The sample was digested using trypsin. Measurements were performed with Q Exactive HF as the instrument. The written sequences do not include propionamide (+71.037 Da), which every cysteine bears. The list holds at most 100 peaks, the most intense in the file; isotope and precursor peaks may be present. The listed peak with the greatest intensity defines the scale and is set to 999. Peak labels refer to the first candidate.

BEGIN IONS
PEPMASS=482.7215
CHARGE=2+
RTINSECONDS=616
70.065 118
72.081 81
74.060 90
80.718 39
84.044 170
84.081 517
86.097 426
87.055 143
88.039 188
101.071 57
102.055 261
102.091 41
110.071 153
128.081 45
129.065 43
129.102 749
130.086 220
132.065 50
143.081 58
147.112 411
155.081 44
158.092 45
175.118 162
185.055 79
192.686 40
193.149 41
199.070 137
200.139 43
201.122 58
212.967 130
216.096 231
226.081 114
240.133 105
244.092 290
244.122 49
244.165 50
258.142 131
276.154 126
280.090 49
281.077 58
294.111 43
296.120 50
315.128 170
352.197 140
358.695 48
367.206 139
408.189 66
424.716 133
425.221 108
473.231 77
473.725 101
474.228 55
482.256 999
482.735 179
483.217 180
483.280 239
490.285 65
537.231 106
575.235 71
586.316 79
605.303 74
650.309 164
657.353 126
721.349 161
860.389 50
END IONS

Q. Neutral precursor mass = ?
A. From (m/z − 1.00728) × 2 we get 963.428 Da.

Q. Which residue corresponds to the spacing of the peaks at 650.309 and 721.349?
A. Observed 71.040, residue mass 71.037, matched to alanine (A).

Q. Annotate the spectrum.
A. 129.102 y(1)-18, 84.081 immonium K-17, 86.097 immonium L/I, 147.112 y(1), 244.092 b(2), 102.055 immonium E, 216.096 a(2), 130.086 y(1)-17, 315.128 b(3), 84.044 immonium E-18, 650.309 y(5), 721.349 y(6), 87.055 a(1), 657.353 y(6)-64, 226.081 b(2)-18, 537.231 y(4), 586.316 y(5)-64, 473.231 y(4)-64, 408.189 y(3)

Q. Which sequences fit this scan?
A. NEAIENM[Oxidation]K
Confidence: 99%
Close rivals: n/a

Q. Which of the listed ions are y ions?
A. y1, y3, y4, y5 and y6.

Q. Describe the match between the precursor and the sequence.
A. Error -4.9 ppm vs. calculated m/z 482.7238.